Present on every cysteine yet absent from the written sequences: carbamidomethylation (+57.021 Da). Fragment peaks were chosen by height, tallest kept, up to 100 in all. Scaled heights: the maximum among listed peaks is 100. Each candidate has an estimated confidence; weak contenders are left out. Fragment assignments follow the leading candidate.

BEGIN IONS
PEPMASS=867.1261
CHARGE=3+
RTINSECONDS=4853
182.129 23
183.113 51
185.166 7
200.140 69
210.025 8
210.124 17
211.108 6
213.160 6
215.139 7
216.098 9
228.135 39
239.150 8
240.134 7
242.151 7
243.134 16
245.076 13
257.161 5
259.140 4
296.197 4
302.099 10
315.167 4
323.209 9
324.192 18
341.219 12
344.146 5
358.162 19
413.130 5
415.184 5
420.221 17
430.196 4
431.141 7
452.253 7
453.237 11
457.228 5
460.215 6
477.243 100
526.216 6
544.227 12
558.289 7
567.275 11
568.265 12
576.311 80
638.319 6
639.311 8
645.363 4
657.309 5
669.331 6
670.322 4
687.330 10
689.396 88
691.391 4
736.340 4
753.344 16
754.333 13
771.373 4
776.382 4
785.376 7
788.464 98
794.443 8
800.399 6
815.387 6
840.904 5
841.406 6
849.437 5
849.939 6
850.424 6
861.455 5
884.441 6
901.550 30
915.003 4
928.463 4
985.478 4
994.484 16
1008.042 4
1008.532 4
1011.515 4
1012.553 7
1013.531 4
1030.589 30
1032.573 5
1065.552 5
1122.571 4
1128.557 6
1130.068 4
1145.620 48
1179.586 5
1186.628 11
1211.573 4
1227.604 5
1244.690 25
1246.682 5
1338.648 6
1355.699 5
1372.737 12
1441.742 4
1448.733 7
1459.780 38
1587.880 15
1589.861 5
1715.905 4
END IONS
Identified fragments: 185.166 int VL-CO | 200.140 a2 | 210.124 b2-H2O | 211.108 b2-NH3 | 213.160 int VL | 215.139 int LE-CO | 216.098 int SQ | 228.135 b2 | 242.151 int LQ | 243.134 int LE | 245.076 int ED | 257.161 int QK | 259.140 y2-NH3 | 302.099 int DAD | 315.167 int SQV | 323.209 b3-H2O | 324.192 b3-NH3 | 341.219 b3 | 344.146 int VDE | 358.162 int LED | 415.184 int DADL | 420.221 y4 | 430.196 int SQVD | 431.141 int EDAD | 452.253 b4-H2O | 453.237 b4-NH3 | 457.228 int VLED | 460.215 y5-NH3 | 477.243 y5 | 567.275 b5-H2O | 568.265 b5-NH3 | 576.311 y6 | 638.319 b6-H2O | 669.331 b12-H2O++ | 689.396 y7 | 753.344 b7-H2O | 754.333 b7-NH3 | 776.382 b14-H2O++ | 788.464 y8 | 794.443 y15++ | 840.904 b15-H2O++ | 841.406 b15-NH3++ | 861.455 parent-NH3+++ | 884.441 b8 | 901.550 y9 | 915.003 y17++ | 994.484 b9-H2O | 1008.042 y19++ | 1030.589 y10 | 1065.552 y20++ | 1122.571 b10-H2O | 1130.068 y21++ | 1145.620 y11 | 1186.628 y22++ | 1244.690 y12 | 1338.648 b12-NH3 | 1355.699 b12 | 1372.737 y13 | 1459.780 y14 | 1587.880 y15
Rank 1: QVLEDADLQKSQVDEIVLVGGSTR, high, 99%
PTMs: none; Monoisotopic mass: 2598.3501 Da; Precursor error: +2.5 ppm; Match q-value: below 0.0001; Organism: Toxoplasma gondii; Precursor neutral mass: 2598.356 Da

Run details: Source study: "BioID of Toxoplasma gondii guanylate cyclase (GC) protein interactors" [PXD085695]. The analysed material came from Toxoplasma gondii RH. Sample details: strain: RH; material: tachyzoites (purified from human foreskin fibroblasts); treatment: biotin 160 µM; time: 18 h; medium: D10 medium on human foreskin fibroblasts; extract: streptavidin pull-down of biotinylated proteins, on-bead trypsin digest. Protease used: trypsin. Instrument = Q Exactive.